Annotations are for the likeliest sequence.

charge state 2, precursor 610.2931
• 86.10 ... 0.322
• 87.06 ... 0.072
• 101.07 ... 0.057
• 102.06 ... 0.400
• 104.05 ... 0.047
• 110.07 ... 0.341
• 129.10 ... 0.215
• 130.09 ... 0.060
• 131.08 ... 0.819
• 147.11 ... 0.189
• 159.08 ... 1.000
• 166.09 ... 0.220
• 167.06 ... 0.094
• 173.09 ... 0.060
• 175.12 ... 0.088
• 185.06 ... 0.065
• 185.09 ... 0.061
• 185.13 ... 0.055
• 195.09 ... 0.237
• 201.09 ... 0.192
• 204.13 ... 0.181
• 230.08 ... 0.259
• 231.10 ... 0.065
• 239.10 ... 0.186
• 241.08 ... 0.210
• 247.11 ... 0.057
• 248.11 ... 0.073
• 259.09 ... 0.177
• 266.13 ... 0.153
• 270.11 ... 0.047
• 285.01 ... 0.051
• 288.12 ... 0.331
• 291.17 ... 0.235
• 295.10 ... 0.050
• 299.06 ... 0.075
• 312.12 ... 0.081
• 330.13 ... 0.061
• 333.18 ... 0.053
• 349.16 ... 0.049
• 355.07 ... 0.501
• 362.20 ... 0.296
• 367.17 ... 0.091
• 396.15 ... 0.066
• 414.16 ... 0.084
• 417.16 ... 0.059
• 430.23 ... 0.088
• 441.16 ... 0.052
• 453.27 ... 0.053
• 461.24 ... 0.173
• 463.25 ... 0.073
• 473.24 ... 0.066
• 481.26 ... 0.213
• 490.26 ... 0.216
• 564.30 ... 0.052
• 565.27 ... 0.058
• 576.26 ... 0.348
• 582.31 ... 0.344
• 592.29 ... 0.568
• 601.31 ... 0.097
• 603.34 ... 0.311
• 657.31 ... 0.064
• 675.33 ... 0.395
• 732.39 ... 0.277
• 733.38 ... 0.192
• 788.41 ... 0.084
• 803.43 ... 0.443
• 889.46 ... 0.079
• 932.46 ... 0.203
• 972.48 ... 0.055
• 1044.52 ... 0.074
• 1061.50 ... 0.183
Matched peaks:
- y1, 147.11
- y2, 204.13
- y3, 291.17
- y4, 362.20
- y5, 490.26
- y6, 603.34
- y7, 732.39
- y8, 803.43
- y9, 932.46
- b2, 159.08
- b3, 288.12
- b4, 417.16
- y1-H2O, 129.10
- y1-NH3, 130.09
- y5-NH3, 473.24
- b3-H2O, 270.11
- a2, 131.08
- int AE-CO, 173.09
- int AE, 201.09
- int EE-CO, 231.10
- int EE-H2O, 241.08
- int EE, 259.09
- int AEE-H2O, 312.12
- int AEE, 330.13
- Imm-L/I, 86.10
- Imm-Q, 101.07
- Imm-E, 102.06
Ranked matches:
1. SAEEAELQASGK | 0.99
Molecular formula: C49H82N14O22; Calculated monoisotopic mass: 1218.5728 Da; Explained intensity: 51%; Residues the ladder does not order: S1-A2
Another precursor seems to contribute: DNTTIVDGAGEK, charge 2, m/z 610.29; its peaks: b2 230.08, y3 333.18, y5 461.24, y6 576.26, y7 675.33, y9 889.46

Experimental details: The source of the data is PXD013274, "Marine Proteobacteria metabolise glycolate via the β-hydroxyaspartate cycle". The specimen is from Paracoccus denitrificans PD1222. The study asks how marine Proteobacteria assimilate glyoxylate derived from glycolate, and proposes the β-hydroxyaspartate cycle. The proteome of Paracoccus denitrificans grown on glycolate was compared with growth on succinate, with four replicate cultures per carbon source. The sample: strain: PD1222; material: cells; time: mid-exponential phase; extract: SDS lysate, tryptic peptides (SP3). The proteins were cleaved with trypsin. Source instrument: Q Exactive.